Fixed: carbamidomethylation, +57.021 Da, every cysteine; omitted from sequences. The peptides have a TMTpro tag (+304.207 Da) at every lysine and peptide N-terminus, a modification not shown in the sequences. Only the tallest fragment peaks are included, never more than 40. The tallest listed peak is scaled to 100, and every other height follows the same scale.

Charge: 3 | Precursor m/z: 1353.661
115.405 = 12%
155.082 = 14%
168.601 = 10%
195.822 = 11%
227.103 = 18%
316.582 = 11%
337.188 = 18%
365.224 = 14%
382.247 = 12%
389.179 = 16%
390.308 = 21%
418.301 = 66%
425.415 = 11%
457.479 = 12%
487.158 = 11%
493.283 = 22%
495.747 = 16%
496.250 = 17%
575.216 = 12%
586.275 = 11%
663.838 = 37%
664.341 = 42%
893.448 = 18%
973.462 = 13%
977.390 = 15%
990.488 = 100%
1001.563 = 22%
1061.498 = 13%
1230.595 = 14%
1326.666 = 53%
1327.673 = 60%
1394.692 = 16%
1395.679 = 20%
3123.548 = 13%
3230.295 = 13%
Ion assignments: PG internal 155.082, PE internal 227.103, PPAA internal 337.188, a1 390.308, b1 418.301, y10^2+ 495.747, y10^2+ 13C 496.250, y14^2+ 663.838, y14^2+ 13C 664.341, y9 893.448, y10-NH3 973.462, y10 990.488, b7 1001.563, y14 1326.666, y14 13C 1327.673, b10 1394.692
Sequence: LPGSDNLYDDPYQPEMTPGPLQPPAAPPTSTSSSAR, probability 60%
Neutral mass: 4057.961 Da

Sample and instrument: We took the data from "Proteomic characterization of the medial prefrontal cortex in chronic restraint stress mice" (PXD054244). Species sampled: Mus musculus. The sample: material: medial prefrontal cortex. Digestion protease: trypsin. Instrument = Orbitrap Fusion Lumos.